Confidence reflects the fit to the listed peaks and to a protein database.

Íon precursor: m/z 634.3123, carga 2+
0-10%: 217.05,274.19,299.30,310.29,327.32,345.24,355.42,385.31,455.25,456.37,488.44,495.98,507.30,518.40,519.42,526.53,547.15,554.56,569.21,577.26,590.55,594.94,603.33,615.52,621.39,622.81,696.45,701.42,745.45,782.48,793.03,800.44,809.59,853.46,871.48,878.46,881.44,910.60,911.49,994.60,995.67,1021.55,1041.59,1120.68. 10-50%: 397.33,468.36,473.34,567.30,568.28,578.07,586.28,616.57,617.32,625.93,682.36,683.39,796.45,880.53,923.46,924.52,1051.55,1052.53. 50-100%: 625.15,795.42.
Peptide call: TDGAQLDVASYK - confident
Precursor mass error: +0.7 ppm
Measured neutral mass: 1266.610 Da
Fragment matches: precursor-H2O++ = 625.15; y7 = 795.42; y8 = 923.46; y6 = 682.36; y10 = 1051.55; y8 isotope = 924.52; y4 = 468.36; y3 = 397.33; y6 isotope = 683.39; y7 isotope = 796.45; y5 = 567.30; y10 isotope = 1052.53; b6 = 586.28; b5 = 473.34; b5-H2O = 455.25; y9 = 994.60; b3 = 274.19; b9 = 871.48; b7 = 701.42; b4 = 345.24; b2 = 217.05; y2 = 310.29; b8 = 800.44; b8-H2O = 782.48; y9 isotope = 995.67; b9-H2O = 853.46

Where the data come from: Species in the dataset: Bathymodiolus thermophilus and Bathymodiolus azoricus. Sample conditions: material: gill tissue. Protease used: trypsin. Fragment masses are of low resolution, good to about 0.5 m/z.